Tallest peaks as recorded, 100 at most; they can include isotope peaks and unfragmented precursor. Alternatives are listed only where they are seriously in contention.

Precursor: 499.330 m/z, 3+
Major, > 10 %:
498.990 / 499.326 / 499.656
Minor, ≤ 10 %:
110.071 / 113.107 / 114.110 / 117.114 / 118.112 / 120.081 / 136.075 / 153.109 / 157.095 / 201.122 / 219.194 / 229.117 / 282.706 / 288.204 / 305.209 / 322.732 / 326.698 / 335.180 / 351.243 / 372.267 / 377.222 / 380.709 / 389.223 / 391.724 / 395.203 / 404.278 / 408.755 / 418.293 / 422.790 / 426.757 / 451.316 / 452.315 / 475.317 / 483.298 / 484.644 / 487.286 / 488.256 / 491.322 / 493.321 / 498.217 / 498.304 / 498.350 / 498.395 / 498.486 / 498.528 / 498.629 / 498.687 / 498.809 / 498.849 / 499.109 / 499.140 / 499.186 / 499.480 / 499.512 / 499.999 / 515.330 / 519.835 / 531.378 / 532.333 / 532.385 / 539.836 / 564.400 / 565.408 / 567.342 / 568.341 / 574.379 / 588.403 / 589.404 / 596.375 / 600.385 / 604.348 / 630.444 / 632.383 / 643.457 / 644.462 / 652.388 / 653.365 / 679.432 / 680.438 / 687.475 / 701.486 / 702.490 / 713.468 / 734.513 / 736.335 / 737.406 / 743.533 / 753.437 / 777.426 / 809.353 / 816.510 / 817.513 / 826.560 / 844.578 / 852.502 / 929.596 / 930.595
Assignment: (itraq8)-ILLVTHGGILR
Est. probability: 0.90
Alternative assignments: none
Mods: an iTRAQ 8-plex tag on the N-terminus; Chemical formula: C62[13C]7H122N19[15N]O16; Matched intensity: 58%; Protein: Phosphoglycerate mutase-like protein (PTTT1_LOCUS23533, A0A8J9S5G5); Protein's organism: Phaeodactylum tricornutum
Assignments: [(288.20, "y2"), (515.33, "y5"), (652.39, "y6"), (326.70, "y6++"), (753.44, "y7"), (377.22, "y7++"), (852.50, "y8"), (426.76, "y8++"), (483.30, "y9++"), (539.84, "y10++"), (418.29, "b1"), (531.38, "b2"), (644.46, "b3"), (743.53, "b4"), (844.58, "b5"), (491.32, "b6++"), (519.84, "b7++"), (826.56, "b5-H2O"), (493.32, "prec-H2O+++"), (499.33, "prec+++"), (201.12, "int VT"), (395.20, "int VTHG"), (110.07, "imm(H)"), (113.11, "reporter ion"), (114.11, "reporter ion"), (117.11, "reporter ion"), (118.11, "reporter ion"), (499.66, "prec+++ isotope"), (532.39, "b2 isotope")]

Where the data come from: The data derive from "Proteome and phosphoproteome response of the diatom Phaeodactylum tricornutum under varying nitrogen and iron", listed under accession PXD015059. Sample: Phaeodactylum tricornutum. The sample: material: cells. Proteins were digested with trypsin. Run on LTQ Orbitrap Velos.